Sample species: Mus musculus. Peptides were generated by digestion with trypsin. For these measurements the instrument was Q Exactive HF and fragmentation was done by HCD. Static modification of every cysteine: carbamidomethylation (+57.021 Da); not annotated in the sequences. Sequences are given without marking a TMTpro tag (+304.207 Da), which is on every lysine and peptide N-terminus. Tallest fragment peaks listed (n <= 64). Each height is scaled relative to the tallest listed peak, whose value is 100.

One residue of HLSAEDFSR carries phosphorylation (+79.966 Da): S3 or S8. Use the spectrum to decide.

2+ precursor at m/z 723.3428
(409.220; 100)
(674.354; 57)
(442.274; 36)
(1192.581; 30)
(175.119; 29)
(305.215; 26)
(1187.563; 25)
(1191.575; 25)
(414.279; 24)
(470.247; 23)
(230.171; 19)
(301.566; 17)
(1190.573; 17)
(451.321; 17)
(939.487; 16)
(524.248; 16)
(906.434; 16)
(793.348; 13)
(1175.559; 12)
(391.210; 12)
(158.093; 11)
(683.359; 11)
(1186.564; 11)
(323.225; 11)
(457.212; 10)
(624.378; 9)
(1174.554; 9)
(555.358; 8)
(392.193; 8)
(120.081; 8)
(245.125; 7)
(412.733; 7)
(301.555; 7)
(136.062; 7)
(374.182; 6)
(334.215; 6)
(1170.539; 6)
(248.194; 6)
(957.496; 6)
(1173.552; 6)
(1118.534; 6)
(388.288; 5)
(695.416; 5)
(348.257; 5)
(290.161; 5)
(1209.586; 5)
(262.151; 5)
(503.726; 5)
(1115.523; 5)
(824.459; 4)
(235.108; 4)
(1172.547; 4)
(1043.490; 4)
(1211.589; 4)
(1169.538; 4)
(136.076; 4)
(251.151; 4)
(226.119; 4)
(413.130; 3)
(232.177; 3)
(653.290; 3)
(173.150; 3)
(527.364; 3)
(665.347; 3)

With the modification at S3, the peptide reads HLS[+79.9663]AEDFSR. The evidence from y2 at 262.151, y3 at 409.220 and y4 at 524.248 fits S3 and not S8.

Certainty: 99%
Annotation:
120.081 → imm. F
158.093 → y1-NH3
175.119 → y1
235.108 → internal-FS
245.125 → y2-NH3
262.151 → y2
305.215 → cleaved tag
391.210 → y3-H2O
392.193 → y3-NH3
409.220 → y3
412.733 → b5-H3PO4^2+
414.279 → a1
442.274 → b1
470.247 → b6-H3PO4^2+
524.248 → y4
527.364 → a2
555.358 → b2
624.378 → b3-H3PO4
653.290 → y5
674.354 → p-H3PO4^2+
695.416 → b4-H3PO4
793.348 → y7-H3PO4
824.459 → b5-H3PO4
906.434 → y8-H3PO4
939.487 → b6-H3PO4